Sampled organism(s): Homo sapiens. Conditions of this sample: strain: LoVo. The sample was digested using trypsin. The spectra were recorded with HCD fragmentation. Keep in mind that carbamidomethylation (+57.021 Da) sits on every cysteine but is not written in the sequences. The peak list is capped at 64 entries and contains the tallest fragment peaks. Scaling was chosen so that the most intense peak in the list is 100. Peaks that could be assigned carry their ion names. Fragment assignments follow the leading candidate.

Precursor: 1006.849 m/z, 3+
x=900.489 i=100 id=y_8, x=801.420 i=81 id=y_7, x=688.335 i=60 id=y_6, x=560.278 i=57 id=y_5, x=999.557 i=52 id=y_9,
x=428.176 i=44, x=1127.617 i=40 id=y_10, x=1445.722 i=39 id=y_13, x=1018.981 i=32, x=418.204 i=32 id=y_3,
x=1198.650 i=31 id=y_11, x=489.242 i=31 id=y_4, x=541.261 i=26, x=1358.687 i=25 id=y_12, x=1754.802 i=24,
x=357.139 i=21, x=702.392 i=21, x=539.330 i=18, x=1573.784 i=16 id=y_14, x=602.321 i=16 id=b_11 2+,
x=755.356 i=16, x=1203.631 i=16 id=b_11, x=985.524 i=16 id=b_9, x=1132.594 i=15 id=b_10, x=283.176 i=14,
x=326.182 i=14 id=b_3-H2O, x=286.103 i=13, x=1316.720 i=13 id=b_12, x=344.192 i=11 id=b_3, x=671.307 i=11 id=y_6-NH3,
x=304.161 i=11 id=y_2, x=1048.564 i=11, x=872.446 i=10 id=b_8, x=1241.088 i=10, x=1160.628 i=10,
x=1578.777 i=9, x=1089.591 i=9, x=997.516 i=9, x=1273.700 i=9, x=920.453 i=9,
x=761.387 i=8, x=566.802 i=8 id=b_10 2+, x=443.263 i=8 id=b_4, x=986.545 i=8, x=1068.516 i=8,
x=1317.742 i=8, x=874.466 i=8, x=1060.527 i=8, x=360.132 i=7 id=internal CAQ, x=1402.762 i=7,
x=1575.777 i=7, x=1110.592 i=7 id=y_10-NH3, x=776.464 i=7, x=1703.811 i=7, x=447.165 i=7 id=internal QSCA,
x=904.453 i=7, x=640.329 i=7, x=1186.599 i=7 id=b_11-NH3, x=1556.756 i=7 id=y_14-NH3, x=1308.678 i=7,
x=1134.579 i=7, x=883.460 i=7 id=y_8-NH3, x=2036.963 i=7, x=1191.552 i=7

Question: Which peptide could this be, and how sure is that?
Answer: [Carbamyl]-ATKVGKDELFALEQSCAQVVLQAANER
Reliability: 0.98
Other contenders: none close

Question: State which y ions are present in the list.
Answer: y2, y3, y4, y5, y6, y7, y8, y9, y10, y11, y12, y13 and y14.

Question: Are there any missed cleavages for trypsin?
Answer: 2 in total, after K3 and K6.